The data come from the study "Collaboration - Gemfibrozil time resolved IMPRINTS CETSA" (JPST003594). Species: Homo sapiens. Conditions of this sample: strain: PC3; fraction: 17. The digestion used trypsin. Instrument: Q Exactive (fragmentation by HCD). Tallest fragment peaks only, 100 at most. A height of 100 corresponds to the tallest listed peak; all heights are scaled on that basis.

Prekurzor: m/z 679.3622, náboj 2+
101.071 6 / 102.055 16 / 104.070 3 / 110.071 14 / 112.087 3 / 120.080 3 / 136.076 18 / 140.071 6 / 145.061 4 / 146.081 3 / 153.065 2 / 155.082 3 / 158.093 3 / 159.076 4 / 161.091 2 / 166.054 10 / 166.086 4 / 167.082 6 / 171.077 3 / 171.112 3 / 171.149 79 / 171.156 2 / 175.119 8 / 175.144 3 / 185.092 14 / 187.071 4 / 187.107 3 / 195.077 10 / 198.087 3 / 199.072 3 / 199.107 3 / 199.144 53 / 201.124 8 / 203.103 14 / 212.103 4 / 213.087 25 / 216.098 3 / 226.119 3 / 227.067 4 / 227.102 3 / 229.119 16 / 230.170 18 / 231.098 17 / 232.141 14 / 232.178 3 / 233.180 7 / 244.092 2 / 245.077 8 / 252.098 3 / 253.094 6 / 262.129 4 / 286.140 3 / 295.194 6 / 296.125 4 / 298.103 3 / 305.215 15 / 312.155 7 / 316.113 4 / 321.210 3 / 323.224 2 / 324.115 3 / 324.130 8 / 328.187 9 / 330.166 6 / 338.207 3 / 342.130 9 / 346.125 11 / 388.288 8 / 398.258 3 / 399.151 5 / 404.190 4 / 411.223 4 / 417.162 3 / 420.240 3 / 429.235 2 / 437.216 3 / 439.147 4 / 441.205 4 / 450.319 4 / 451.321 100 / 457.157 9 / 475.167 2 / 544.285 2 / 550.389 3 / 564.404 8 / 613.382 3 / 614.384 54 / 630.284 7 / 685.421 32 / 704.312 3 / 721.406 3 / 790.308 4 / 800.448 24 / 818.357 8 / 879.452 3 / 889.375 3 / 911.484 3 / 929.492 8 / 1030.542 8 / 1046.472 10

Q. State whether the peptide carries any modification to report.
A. Yes. Modification(s): a TMTpro tag on K9.

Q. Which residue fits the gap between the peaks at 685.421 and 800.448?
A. It works out to 115.027, which fits aspartate (D) (residue mass 115.027).

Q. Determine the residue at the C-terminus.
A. Lysine [K].

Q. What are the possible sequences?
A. VVETEDAYK[TMTpro] (confidence 99%)

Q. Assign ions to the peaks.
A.
mz,ion
102.055,imm. E
136.076,imm. Y
159.076,int. DA-CO
171.149,a2
187.071,int. DA
199.144,b2
201.124,int. VE-CO
203.103,int. ET-CO
213.087,int. ET-H2O
227.067,int. ED-H2O
229.119,int. VE
231.098,int. ET
245.077,int. ED
298.103,int. EDA-H2O
305.215,whole tag
312.155,int. VET-H2O
316.113,int. EDA
328.187,b3
330.166,int. VET
346.125,int. TED
411.223,b4-H2O
417.162,int. TEDA
429.235,b4
451.321,y1
475.167,int. ETED
614.384,y2
685.421,y3
800.448,y4
911.484,y5-H2O
929.492,y5
1030.542,y6

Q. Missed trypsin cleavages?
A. None.

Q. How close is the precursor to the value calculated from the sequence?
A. Theoretical m/z 679.3622; mass error +0.1 ppm.

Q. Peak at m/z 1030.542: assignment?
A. The ion at m/z 1030.542 is y6, corresponding to the last 6 residues (TEDAYK), charge 1+.

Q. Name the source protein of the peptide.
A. Ras-related protein Rab-35 (RAB35, Q15286), residues 129 to 137.